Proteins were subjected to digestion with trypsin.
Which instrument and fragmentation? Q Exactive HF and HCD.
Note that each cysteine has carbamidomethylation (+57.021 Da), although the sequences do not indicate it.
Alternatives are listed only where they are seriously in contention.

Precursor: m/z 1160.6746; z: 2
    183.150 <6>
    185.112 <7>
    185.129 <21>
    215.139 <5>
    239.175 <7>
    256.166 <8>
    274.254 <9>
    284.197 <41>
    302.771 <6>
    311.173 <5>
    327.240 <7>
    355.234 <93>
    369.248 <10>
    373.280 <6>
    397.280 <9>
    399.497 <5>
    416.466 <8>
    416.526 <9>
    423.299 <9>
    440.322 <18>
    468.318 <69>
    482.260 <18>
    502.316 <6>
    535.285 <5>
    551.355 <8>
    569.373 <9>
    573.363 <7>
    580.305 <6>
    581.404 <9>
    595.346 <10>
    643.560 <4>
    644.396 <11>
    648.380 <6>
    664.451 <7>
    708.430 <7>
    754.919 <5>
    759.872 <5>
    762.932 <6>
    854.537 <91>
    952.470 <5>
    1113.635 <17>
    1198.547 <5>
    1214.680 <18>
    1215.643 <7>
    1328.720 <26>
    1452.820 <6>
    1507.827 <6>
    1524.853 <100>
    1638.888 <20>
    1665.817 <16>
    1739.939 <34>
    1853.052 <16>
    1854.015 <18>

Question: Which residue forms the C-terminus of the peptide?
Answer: Lysine, K.

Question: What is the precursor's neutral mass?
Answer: Applying (m/z − 1.00728) × 2 yields 2319.335 Da.

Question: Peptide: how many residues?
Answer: The peptide has 22 residues.

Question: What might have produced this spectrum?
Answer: ALVAIITNPVNTCVPIAAEILK, near certain

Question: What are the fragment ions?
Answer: 185.129 -> b2, 215.139 -> internal-IT, 256.166 -> internal-IAA, 284.197 -> b3, 311.173 -> internal-NPV, 327.240 -> a4, 355.234 -> b4, 373.280 -> y3, 397.280 -> internal-LVAI, 440.322 -> a5, 468.318 -> b5, 482.260 -> internal-PIAAE, 502.316 -> y4, 573.363 -> y5, 581.404 -> b6, 595.346 -> internal-PIAAEI, 644.396 -> y6, 664.451 -> b7-H2O, 762.932 -> y14++, 854.537 -> y8, 1113.635 -> y10, 1214.680 -> y11, 1328.720 -> y12, 1507.827 -> y14-NH3, 1524.853 -> y14, 1638.888 -> y15, 1739.939 -> y16, 1853.052 -> y17

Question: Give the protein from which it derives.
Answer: Malate dehydrogenase, mitochondrial (Mdh2, Q9VEB1), residues 135 to 156.

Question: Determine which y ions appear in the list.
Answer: y3, y4, y5, y6, y8, y10, y11, y12, y14, y15, y16 and y17.

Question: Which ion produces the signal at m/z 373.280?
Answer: m/z: 373.280 | Ion: y3 | Description: the last 3 residues (ILK), charge 1+